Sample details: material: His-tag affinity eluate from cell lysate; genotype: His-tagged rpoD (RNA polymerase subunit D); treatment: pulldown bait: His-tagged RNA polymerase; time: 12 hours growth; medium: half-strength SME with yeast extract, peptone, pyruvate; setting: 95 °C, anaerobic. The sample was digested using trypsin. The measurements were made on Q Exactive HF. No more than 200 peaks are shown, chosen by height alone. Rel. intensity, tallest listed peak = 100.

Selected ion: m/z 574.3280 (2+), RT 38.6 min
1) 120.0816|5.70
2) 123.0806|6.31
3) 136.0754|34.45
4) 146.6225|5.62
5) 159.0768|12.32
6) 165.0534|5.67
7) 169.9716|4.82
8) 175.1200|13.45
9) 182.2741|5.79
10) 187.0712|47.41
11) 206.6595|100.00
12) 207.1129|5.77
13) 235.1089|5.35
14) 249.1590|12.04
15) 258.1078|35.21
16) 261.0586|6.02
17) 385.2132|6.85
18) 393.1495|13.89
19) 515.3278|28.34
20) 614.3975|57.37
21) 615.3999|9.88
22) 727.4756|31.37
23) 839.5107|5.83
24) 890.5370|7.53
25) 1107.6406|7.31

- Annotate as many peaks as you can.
  175.1200 [y1], 515.3278 [y4], 614.3975 [y5], 727.4756 [y6], 890.5370 [y7], 187.0712 [b2], 258.1078 [b3], 385.2132 [y3-NH3], 159.0768 [a2], 207.1129 [internal-AY-CO], 235.1089 [internal-AY], 136.0754 [imm(Y)], 615.3999 [y5 M+1]

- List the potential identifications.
  1) GEAYIVINLR, firm, 99%

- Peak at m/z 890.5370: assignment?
  Assignment for m/z 890.5370: y7, i.e. the last 7 residues (YIVINLR), charge 1+.